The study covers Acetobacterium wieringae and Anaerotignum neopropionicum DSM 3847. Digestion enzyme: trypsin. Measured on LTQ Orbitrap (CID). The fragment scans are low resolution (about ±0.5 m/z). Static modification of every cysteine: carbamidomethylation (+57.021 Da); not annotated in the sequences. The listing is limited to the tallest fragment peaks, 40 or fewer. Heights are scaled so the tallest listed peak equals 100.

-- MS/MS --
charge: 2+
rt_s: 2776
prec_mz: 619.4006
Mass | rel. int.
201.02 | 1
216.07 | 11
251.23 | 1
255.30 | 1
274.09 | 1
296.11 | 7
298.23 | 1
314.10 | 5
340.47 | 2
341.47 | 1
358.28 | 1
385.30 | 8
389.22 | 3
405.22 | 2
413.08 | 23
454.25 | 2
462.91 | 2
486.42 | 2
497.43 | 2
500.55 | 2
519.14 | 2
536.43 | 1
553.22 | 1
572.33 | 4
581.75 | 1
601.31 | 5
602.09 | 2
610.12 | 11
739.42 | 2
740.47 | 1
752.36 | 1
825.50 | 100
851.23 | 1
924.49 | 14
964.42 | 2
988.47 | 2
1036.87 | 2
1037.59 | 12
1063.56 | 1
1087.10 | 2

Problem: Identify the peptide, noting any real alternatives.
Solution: VTIVPLEVIVR (prob. 0.99)

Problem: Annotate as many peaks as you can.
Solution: b3-H2O (296.11), b3 (314.10), a4 (385.30), b4 (413.08), y8 2+ (462.91), p-H2O 2+ (610.12), y7 (825.50), y8 (924.49), b9 (964.42), y9 (1037.59)